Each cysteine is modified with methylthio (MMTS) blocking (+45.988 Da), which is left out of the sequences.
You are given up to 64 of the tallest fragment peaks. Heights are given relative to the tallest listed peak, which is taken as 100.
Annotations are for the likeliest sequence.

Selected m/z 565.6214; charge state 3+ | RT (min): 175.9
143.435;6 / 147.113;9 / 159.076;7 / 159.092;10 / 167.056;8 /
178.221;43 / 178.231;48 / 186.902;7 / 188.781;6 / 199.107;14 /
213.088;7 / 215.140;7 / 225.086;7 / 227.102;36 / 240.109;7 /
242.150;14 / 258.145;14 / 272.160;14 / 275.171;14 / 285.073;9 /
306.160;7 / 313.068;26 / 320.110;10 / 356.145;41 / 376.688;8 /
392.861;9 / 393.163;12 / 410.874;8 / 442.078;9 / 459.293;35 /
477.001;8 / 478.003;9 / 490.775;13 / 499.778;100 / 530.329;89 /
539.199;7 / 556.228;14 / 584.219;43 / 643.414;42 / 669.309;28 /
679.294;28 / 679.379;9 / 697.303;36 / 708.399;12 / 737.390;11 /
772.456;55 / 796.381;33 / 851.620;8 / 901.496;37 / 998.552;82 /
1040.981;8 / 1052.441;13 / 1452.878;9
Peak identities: 147.113 [y(1)+] | 275.171 [y(2)+] | 459.293 [y(4)+] | 530.329 [y(5)+] | 643.414 [y(6)+] | 772.456 [y(7)+] | 901.496 [y(8)+] | 998.552 [y(9)+] | 499.778 [y(9)++] | 159.076 [b(2)+] | 272.160 [b(3)+] | 584.219 [b(5)+] | 697.303 [b(6)+] | 1052.441 [b(9)+] | 258.145 [y(2)-NH3+] | 490.775 [y(9)-H2O++] | 679.294 [b(6)-H2O+] | 556.228 [a(5)+] | 669.309 [a(6)+] | 199.107 [internal PE-CO] | 227.102 [internal PE] | 242.150 [internal LQ] | 285.073 [internal CY-CO] | 313.068 [internal CY] | 320.110 [internal GLC] | 356.145 [internal PEE]
Possible identities:
* TGLCYLPEELAALQK | confident, 99%
PTMs: only the fixed ones
Formula: C75H123N17O23S2
Mass error: +0.3 ppm
Share of listed intensity explained: 72%
Cleavages seen: 11 of 14
Neutral mass: 1693.842 Da
Order not shown by the fragments: T1-G2, C4-Y5, A12-L13

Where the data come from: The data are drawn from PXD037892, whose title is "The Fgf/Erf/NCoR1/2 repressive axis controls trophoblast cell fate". organism=Mus musculus. Anti-FLAG M2 co-immunoprecipitation from nuclear extracts of Tbl1x-3xFlag trophoblast stem cells; on-bead trypsin/LysC digestion; nano RSLC coupled to Orbitrap Fusion Lumos or Q Exactive HF. Sample details: strain: TSGFP trophoblast stem cell line; material: trophoblast stem cells; genotype: Tbl1x-3xFlag overexpression; treatment: PD0325901; dose: 3 µM; extract: anti-FLAG co-immunoprecipitation of nuclear extract, on-bead digest; method: Orbitrap Fusion Lumos. Digest: trypsin. The peptide ions were fragmented by HCD.